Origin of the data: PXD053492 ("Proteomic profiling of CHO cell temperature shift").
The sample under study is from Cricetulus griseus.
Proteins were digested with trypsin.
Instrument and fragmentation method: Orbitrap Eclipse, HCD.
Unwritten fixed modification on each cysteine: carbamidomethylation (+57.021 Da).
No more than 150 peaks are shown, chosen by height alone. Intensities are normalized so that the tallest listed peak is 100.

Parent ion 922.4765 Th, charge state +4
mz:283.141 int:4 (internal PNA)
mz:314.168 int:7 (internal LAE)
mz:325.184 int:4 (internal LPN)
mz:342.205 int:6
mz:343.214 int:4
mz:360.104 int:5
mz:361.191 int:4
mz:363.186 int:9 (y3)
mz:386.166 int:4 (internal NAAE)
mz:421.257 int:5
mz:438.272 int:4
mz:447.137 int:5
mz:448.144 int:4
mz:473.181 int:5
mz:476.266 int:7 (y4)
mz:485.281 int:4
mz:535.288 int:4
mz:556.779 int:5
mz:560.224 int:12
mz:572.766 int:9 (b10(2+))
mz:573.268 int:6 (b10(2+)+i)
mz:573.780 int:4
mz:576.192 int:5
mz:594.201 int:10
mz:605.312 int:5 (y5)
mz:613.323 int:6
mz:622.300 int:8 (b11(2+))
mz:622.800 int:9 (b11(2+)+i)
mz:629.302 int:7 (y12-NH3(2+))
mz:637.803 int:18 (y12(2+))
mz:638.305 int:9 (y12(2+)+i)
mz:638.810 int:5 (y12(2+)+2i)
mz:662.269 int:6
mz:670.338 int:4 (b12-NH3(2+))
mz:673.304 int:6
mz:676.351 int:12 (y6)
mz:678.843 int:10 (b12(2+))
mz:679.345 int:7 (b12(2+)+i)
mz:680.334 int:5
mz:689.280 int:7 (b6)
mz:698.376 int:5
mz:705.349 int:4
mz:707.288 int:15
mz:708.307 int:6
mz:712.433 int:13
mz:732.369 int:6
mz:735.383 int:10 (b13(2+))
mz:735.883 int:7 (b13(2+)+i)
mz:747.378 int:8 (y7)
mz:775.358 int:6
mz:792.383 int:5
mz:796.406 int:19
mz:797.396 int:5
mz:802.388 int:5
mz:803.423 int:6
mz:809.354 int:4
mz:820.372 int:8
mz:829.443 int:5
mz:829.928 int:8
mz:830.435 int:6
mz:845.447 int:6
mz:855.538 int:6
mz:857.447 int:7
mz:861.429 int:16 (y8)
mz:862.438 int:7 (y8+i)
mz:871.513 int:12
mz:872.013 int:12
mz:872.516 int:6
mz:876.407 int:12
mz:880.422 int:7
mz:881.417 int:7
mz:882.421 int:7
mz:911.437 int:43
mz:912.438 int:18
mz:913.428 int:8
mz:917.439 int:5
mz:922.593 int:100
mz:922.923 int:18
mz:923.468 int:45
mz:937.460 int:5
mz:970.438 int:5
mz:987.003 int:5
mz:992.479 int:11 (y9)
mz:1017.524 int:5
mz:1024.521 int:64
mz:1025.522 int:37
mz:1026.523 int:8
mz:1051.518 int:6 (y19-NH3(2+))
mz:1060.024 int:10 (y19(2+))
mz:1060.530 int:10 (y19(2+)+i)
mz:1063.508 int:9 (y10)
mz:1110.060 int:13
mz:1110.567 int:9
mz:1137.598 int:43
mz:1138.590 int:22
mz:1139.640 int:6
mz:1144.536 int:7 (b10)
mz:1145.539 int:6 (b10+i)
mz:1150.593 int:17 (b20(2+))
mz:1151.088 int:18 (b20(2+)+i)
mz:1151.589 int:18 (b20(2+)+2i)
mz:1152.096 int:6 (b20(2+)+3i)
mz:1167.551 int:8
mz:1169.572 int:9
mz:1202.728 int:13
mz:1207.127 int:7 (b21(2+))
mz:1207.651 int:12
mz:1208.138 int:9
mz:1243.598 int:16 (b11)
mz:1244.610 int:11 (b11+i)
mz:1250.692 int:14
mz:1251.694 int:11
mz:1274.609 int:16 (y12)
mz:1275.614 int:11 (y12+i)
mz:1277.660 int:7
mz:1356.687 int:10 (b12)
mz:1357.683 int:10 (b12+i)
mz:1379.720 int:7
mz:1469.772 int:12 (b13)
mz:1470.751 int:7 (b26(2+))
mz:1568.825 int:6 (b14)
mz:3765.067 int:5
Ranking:
1) MLAEDELRDAVLLVFVNKQDLPNAMNAAEITDK (confidence 0.99)
PTMs: none | Elemental formula: C160H264N42O53S2 | Error: +2.0 ppm | Share of listed intensity explained: 33% | Protein: ADP-ribosylation factor (LOC103163515, A0A8C2LD38) | Protein positions: 110-142 | Taxon: Cricetulus griseus | Order not shown by the fragments: M1-E6, L7-A10, F15-D20, P22-N23, T31-K33